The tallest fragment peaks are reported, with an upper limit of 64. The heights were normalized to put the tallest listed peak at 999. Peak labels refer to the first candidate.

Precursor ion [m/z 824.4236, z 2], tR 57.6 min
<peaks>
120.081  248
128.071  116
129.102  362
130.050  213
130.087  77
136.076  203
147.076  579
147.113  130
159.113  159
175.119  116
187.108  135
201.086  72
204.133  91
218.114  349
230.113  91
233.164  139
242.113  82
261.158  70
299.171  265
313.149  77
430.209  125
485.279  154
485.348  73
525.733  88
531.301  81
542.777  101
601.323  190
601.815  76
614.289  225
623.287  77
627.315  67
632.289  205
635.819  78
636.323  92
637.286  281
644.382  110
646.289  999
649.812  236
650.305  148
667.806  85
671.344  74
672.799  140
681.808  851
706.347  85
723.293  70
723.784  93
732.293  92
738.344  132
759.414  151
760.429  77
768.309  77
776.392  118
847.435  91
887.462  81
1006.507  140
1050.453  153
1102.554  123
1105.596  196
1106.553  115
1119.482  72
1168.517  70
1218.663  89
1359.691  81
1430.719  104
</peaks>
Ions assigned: 147.076 -> y1 +Q, 218.114 -> y2 +A, 531.301 -> b4, 644.382 -> b5 +L, 759.414 -> b6 +D, 887.462 -> b7 +Q, 1102.554 -> b9 +TN, 601.323 -> b10 2+ +V, 1359.691 -> b12 +SA, 1430.719 -> b13 +A, 130.050 -> y1-NH3, 201.086 -> y2-NH3, 542.777 -> b9-H2O 2+, 635.819 -> b11-H2O 2+, 636.323 -> b11-NH3 2+, 671.344 -> b12-H2O 2+, 230.113 -> internal SAA, 120.081 -> imm. F
Ranking:
1. RNFILDQTNVSAAAQ (99%)
Modified residues: none; Chemical formula: C70H114N22O24; Theoretical neutral mass: 1646.8376 Da; Mass error: -3.0 ppm; Share of listed intensity explained: 27%; Bonds covered: 9 of 14; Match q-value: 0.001; Taxon: Homo sapiens; Cleavage: one end was not made by the enzyme; Residues the ladder does not order: R1-I4, T8-N9, S11-A12

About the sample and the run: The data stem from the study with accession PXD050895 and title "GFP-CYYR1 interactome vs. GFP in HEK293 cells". Sample origin: Homo sapiens. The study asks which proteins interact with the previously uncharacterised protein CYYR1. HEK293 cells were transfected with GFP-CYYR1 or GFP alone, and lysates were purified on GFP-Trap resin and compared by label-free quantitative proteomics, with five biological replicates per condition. Sample conditions: strain: HEK293; material: cell lysate; extract: GFP-Trap affinity pull-down. Proteolysis was carried out with trypsin. The spectra come from Q Exactive HF-X, and fragmentation was by HCD.